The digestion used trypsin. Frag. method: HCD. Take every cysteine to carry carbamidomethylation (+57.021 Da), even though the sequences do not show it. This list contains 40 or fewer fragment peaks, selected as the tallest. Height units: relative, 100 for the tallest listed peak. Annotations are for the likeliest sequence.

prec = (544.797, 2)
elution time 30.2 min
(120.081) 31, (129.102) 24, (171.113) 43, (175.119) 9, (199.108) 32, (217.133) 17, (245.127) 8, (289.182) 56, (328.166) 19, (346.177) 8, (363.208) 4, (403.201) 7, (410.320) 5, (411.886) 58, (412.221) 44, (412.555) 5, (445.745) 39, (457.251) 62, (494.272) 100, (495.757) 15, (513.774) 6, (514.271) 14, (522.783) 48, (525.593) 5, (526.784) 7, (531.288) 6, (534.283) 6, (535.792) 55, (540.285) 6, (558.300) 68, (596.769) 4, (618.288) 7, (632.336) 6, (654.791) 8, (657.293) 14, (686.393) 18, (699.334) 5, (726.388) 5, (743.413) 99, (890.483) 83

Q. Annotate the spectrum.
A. imm F at 120.081, a2 at 171.113, y1 at 175.119, b2 at 199.108, internal PF-28 at 217.133, internal PF at 245.127, b3-18 at 328.166, b3 at 346.177, y7-18(2+) at 363.208, b4 at 403.201, y8(2+) at 445.745, y4 at 457.251, y9(2+) at 494.272, b5 at 531.288, prec-18(2+) at 535.792, y5-18 at 540.285, y5 at 558.300, b6 at 632.336, y6 at 686.393, y7-17 at 726.388, y7 at 743.413, y8 at 890.483

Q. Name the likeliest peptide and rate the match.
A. TPFGKTPGQR
Match confidence: secure, 99%
Next best: n/a